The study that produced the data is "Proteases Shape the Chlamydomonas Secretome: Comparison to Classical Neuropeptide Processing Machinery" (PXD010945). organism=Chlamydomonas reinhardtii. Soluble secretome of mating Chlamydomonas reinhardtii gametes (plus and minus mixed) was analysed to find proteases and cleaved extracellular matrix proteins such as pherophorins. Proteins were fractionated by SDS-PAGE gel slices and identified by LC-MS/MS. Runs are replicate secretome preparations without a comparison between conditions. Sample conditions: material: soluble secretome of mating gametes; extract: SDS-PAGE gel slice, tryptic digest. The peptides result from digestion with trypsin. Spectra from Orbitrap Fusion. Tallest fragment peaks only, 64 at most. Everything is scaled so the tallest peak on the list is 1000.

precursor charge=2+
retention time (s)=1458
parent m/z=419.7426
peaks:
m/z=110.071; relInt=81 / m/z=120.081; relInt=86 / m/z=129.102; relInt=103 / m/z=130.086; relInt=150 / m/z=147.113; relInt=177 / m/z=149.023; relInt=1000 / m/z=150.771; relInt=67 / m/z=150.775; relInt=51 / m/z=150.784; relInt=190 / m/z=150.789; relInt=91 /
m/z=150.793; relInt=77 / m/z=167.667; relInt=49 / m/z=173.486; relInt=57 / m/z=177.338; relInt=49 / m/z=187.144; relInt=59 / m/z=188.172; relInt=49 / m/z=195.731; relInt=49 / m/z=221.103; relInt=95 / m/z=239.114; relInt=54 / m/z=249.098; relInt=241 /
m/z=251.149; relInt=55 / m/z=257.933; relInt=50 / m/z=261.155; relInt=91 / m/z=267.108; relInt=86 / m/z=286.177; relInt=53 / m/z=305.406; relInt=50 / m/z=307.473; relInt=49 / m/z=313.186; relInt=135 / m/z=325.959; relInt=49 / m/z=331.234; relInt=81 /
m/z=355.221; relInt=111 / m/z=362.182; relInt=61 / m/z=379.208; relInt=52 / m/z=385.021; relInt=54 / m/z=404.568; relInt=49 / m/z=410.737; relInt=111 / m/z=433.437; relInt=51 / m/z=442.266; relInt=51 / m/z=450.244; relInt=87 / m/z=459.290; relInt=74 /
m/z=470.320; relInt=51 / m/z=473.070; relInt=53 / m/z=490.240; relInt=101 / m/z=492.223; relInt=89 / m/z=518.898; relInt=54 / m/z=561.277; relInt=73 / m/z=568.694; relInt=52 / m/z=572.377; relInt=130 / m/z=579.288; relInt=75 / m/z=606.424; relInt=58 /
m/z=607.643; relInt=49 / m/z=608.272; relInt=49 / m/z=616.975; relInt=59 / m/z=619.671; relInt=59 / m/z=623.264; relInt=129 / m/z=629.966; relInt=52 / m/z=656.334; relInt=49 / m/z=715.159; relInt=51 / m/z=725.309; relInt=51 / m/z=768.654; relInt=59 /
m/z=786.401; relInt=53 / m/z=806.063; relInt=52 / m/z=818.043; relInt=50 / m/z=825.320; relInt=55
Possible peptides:
  EHLQAIK (99%)
Elemental formula: C37H63N11O11
Calculated monoisotopic mass: 837.4709 Da
Precursor mass error: -0.2 ppm
Explained intensity: 36%
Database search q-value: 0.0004
From protein: Protein translocase subunit SecA (CHLRE_12g517900v5, A0A2K3D3X9)
Observed mass: 837.471 Da
Residues the ladder does not order: none
Peak assignments: 147.113 y1 | 331.234 y3 | 459.290 y4 | 572.377 y5 | 355.221 y6^2 | 267.108 b2 | 579.288 b5 | 129.102 y1-18 | 130.086 y1-17 | 442.266 y4-17 | 249.098 b2-18 | 362.182 b3-18 | 490.240 b4-18 | 561.277 b5-18 | 239.114 a2 | 410.737 precursor-18^2 | 313.186 int(LQA) | 379.208 int(HLQ) | 450.244 int(HLQA) | 110.071 imm. H